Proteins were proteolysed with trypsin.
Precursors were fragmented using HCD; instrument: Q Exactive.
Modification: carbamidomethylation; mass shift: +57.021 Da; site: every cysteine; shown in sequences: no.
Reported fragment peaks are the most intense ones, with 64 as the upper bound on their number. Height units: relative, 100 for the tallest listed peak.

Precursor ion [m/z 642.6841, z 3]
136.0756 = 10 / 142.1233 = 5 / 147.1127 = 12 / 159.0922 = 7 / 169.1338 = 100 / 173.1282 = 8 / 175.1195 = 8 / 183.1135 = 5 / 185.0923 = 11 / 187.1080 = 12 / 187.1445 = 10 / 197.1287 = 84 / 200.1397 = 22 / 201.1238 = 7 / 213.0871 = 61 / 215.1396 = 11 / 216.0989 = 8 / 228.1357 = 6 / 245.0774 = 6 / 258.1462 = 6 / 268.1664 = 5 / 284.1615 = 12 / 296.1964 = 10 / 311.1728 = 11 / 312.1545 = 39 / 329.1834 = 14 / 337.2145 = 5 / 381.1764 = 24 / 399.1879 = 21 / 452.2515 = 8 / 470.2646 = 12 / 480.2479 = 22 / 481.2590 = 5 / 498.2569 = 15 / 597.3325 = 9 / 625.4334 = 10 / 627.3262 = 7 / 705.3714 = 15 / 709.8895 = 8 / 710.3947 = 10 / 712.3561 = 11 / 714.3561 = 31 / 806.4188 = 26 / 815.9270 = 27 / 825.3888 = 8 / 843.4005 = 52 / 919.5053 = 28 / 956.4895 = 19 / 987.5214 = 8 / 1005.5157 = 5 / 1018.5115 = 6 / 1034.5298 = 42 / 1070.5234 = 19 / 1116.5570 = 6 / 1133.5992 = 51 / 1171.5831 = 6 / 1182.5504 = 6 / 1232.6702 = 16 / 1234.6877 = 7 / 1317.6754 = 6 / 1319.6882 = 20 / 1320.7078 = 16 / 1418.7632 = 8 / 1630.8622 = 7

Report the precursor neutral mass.
Subtract 1.00728 from the m/z and multiply the result by 3: 1925.030 Da.

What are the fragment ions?
- 147.1127: y1 +K
- 705.3714: y5
- 806.4188: y6 +T
- 919.5053: y7 +L
- 1034.5298: y8 +D
- 1133.5992: y9 +V
- 1232.6702: y10 +V
- 1319.6882: y11 +S
- 1418.7632: y12 +V
- 709.8895: y12++
- 1630.8622: y14 +PD
- 815.9270: y14++
- 197.1287: b2 +VP
- 296.1964: b3 +V
- 258.1462: y2-H2O
- 169.1338: a2
- 185.0923: internal PD-CO
- 187.1080: internal VS
- 187.1445: internal LT-CO
- 213.0871: internal PD
- 215.1396: internal LT
- 312.1545: internal VPD
- 399.1879: internal PDVS
- 498.2569: internal PDVSV
- 710.3947: y12++ M+1

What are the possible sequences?
* VPVPDVSVVDLTCRLEK (confidence 0.99)

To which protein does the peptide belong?
Glyceraldehyde 3-phosphate dehydrogenase NAD(P) binding domain-containing protein (RRG08_049683, A0AAE0ZWA3), residues 169 to 185.

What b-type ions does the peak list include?
b2 and b3.

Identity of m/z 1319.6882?
m/z 1319.6882: y11, the last 11 residues (SVVDLTCRLEK), charge 1+.

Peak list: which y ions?
y1, y5, y6, y7, y8, y9, y10, y11, y12 and y14.